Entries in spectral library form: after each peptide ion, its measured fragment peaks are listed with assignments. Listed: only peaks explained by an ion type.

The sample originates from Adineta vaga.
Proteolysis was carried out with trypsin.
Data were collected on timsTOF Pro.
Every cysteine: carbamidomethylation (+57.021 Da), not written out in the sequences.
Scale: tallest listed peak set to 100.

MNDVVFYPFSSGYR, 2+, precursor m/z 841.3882
- 329.15(6) int NDV
- 361.12(45) b3+
- 428.21(10) int NDVV
- 432.19(22) a4+
- 443.16(7) b4-NH3+
- 460.19(42) b4+
- 531.26(13) a5+
- 542.23(7) b5-NH3+
- 559.25(28) b5+
- 569.27(6) y5+
- 678.33(9) a6+
- 689.30(7) b6-NH3+
- 706.32(15) b6+
- 716.34(6) y6+
- 813.39(100) y7+
- 852.37(7) b7-NH3+
- 869.39(10) b7+
- 976.45(47) y8+
- 1123.52(49) y9+
- 1222.59(27) y10+
- 1321.65(5) y11+
Conf.: confident, 98%